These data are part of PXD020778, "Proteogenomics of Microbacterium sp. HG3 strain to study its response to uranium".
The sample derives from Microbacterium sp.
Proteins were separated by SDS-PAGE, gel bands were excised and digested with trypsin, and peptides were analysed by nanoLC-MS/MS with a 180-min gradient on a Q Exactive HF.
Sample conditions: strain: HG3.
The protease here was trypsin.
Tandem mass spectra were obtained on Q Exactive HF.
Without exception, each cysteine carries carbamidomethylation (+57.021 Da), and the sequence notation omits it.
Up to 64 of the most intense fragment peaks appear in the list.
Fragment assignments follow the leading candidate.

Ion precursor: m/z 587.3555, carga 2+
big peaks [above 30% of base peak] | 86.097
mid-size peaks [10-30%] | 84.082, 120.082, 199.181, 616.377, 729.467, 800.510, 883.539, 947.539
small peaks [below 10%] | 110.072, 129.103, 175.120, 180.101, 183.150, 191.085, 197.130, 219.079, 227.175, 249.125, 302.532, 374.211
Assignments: 86.10 Imm-L/I, 175.12 y1, 191.09 internal M(ox)A-28, 199.18 a2, 219.08 internal M(ox)A, 227.18 b2, 374.21 b3, 616.38 y6, 729.47 y7, 800.51 y8, 883.54 y9-64, 947.54 y9
Rank 1: LLM(ox)AITGLGIR
Assignment confidence: 50%
Lower-ranked matches: LIM(ox)AITGLGIR (50%)
These differ only by I and L, which have the same mass.
Precursor neutral mass: 1172.696 Da